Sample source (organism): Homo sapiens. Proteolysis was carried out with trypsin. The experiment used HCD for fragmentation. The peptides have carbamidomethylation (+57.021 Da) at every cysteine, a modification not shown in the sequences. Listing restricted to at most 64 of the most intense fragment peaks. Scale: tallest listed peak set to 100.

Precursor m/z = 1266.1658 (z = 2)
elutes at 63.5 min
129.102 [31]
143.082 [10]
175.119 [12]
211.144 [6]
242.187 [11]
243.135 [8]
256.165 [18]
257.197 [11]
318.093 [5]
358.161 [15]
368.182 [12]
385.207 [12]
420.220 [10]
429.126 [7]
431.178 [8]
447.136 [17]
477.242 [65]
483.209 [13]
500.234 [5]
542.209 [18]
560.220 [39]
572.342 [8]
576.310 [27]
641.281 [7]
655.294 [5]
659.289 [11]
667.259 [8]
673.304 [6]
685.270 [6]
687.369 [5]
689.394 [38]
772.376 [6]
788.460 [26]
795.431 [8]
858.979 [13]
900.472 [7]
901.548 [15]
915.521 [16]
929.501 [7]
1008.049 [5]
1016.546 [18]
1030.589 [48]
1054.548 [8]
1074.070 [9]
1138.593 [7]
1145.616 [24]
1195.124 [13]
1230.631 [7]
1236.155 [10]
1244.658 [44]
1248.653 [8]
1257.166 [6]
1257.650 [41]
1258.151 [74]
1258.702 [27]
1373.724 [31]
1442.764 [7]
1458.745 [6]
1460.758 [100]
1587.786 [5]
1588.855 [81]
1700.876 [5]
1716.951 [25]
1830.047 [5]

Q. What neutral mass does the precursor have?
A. 2530.317 Da, found by subtracting 1.00728 from the m/z and multiplying the difference by 2.

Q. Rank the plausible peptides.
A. [Carbamyl]-VLEDSDLKKSDIDEIVLVGGSTR, probability 99%

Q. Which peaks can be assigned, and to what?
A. y(14) = 1460.758, y(15) = 1588.855, precursor-NH3 2+ isotope = 1258.151, y(5) = 477.242, y(10) = 1030.589, precursor-NH3 2+ = 1257.650, y(7) = 689.394, y(13) = 1373.724, y(6) = 576.310, y(12) = 1258.702, y(8) = 788.460, y(16) = 1716.951, y(11) = 1145.616, b(2) = 256.165, y(19) 2+ = 1016.546, int EDSD = 447.136, y(17) 2+ = 915.521, y(9) = 901.548, int LED = 358.161, y(16) 2+ = 858.979, y(22) 2+ = 1195.124, y(1) = 175.119, b(3) = 385.207, int LK = 242.187, int KK = 257.197, y(4) = 420.220, b(1) = 143.082, y(20) 2+ = 1074.070, b(9)-NH3 = 1054.548, int DSDL = 431.178, int LE = 243.135, y(21) 2+ = 1138.593, precursor-H2O 2+ = 1257.166, int DSD = 318.093, b(4) = 500.234, y(17) = 1830.047, y(13) 2+ = 687.369